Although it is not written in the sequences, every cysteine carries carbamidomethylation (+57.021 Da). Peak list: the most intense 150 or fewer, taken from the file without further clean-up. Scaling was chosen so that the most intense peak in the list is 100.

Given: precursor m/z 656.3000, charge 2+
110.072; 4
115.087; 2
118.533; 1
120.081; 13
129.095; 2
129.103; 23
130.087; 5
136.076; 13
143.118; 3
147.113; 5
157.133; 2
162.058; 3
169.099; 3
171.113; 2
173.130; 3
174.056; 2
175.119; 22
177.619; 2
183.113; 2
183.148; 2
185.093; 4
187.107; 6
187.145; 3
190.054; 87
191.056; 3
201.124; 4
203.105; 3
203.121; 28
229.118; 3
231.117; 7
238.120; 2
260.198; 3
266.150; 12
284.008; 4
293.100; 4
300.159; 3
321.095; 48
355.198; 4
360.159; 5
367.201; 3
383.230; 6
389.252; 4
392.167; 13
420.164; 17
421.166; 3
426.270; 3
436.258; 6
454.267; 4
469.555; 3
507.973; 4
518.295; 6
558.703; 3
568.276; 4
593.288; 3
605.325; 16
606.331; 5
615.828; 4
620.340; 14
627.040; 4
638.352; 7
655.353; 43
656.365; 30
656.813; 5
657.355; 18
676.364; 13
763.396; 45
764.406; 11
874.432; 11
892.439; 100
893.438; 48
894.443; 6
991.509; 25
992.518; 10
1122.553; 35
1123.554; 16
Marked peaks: a1 at 162.058; y1 at 175.119; b1 at 190.054; b1 iso1 at 191.056; int VE-CO at 201.124; int MV-CO at 203.121; int VE at 229.118; int MV at 231.117; a2 at 293.100; b2 at 321.095; int MVE at 360.159; y3 at 389.252; a3 at 392.167; b3 at 420.164; b3 iso1 at 421.166; y4 at 518.295; y5 at 605.325; y5 iso1 at 606.331; y6 at 676.364; y7 at 763.396; y7 iso1 at 764.406; y8-H2O at 874.432; y8 at 892.439; y8 iso1 at 893.438; y8 iso2 at 894.443; y9 at 991.509; y9 iso1 at 992.518; y10 at 1122.553; y10 iso1 at 1123.554
Leading candidate: (+42.01)-M(+15.99)MVESASETIR, probability 98%
Modified residues: acetylation on the N-terminus and oxidation on M1; Molecular formula: C52H90N14O21S2; From protein: Forkhead box protein P4 (FOXP4, Q8IVH2); Organism: Homo sapiens; Observed mass: 1310.585 Da; Order taken from the database: T9-I10

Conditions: The material is from Homo sapiens. Cleaved with trypsin. MS/MS fragmentation: HCD.